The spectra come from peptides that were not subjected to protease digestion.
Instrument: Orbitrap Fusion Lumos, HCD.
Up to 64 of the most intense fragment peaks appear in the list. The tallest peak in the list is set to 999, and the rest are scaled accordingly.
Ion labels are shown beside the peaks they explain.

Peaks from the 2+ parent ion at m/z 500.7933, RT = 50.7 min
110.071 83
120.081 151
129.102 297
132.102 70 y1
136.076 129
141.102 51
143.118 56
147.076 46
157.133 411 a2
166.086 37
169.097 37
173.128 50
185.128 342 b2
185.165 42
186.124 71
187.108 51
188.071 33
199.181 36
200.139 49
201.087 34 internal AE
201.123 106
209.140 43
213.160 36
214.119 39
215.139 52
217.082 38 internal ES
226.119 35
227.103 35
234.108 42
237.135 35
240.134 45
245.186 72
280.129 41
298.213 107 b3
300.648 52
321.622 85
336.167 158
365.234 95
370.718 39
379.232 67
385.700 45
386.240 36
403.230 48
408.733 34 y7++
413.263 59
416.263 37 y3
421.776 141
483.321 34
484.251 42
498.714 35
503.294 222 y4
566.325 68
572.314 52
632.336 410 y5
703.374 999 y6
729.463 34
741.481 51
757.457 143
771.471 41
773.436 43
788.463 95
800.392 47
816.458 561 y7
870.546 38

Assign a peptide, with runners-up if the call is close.
ALIAESQRL
Conf.: confident

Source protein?
Phosphorylase b kinase regulatory subunit beta (PHKB, Q93100), residues 498 to 506.

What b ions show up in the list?
b2 and b3.

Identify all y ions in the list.
y1, y3, y4, y5, y6 and y7.

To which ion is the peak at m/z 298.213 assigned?
m/z: 298.213 | Ion: b3 | Description: the first 3 residues (ALI), charge 1+